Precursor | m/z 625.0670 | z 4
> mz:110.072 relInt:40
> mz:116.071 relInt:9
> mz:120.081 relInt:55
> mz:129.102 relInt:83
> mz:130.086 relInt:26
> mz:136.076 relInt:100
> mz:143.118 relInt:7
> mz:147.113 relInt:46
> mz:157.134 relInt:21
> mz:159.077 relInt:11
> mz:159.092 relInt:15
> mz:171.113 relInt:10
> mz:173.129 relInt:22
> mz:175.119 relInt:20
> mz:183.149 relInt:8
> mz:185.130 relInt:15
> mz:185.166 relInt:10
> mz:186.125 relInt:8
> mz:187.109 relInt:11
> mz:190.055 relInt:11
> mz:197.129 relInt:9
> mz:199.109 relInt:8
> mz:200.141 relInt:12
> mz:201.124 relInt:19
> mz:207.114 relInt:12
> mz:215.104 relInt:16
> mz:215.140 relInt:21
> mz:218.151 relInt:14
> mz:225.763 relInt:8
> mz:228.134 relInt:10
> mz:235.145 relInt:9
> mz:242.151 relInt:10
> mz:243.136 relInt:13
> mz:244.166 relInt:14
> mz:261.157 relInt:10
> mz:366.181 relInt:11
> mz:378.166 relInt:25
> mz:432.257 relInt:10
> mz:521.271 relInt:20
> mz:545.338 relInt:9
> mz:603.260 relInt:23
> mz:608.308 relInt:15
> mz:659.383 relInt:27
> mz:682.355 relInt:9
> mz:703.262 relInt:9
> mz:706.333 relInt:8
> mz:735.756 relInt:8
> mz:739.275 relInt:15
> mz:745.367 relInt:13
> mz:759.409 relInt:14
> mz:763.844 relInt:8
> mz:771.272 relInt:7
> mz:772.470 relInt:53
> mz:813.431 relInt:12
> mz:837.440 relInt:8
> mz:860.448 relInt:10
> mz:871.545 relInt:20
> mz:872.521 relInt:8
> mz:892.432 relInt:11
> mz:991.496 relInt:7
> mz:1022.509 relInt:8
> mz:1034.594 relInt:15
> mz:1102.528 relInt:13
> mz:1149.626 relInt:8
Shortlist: {"IEGKPFSIVDADSFVFHSPYNK": "99%"}
Chemical formula: C117H169N27O34
Precursor error: +2.5 ppm
Matched intensity: 44%
Cleavages seen: 11 of 21
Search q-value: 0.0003
Neutral mass: 2496.239 Da
Labelled peaks:
* 110.07 = imm(H)
* 120.08 = imm(F)
* 129.10 = y1-H2O
* 130.09 = y1-NH3
* 136.08 = imm(Y)
* 147.11 = y1
* 215.14 = a2
* 243.14 = b2
* 261.16 = y2
* 521.27 = y4
* 608.31 = y5
* 706.33 = y12++
* 745.37 = y6
* 759.41 = b7
* 763.84 = y13++
* 892.43 = y7
* 991.50 = y8

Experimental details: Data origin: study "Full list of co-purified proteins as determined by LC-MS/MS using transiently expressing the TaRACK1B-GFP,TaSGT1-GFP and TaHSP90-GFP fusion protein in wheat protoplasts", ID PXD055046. Organism(s): Triticum aestivum. GFP-tagged wheat proteins TaRACK1B, TaSGT1 and TaHSP90 were transiently expressed in wheat protoplasts and immunoprecipitated to identify their co-purifying interacting proteins by LC-MS/MS. Each run holds the pull-down of one bait protein. Conditions of this sample: material: protoplasts; genotype: transient expression of TaSGT1-GFP; treatment: bait TaSGT1-GFP; time: 16 h after transfection; extract: immunoprecipitation eluate. The peptides result from digestion with trypsin. Spectra were acquired by HCD fragmentation.